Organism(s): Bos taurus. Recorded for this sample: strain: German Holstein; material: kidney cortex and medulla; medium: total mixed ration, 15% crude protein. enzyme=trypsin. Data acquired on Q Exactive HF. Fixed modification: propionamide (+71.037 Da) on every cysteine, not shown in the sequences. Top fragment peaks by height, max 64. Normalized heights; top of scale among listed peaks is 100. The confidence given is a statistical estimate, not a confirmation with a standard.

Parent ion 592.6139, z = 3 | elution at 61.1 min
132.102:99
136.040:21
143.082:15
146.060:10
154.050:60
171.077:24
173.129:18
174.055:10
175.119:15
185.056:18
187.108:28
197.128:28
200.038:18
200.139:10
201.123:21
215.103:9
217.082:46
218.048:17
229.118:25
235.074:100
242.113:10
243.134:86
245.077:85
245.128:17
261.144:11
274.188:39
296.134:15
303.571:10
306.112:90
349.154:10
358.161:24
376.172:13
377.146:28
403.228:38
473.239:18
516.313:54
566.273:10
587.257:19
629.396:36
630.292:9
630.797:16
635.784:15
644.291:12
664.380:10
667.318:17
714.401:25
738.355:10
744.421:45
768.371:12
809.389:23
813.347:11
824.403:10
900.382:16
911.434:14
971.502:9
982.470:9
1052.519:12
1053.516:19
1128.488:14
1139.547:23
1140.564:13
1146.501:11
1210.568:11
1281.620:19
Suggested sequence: SM(ox)AASGNLGHTPFIDEL
Match confidence: firm
Next best: none
Modified residues: oxidation on M2
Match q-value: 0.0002
Annotated peaks: 132.10: y_1 | 171.08: b_2-64 | 235.07: b_2 | 242.11: b_3-64 | 243.13: y_2-18 | 261.14: y_2 | 296.13: internal-GHT | 306.11: b_3 | 349.15: a_4 | 358.16: y_3-18 | 376.17: y_3 | 377.15: b_4 | 473.24: internal-PFID | 635.78: b_13-17^2 | 644.29: b_13^2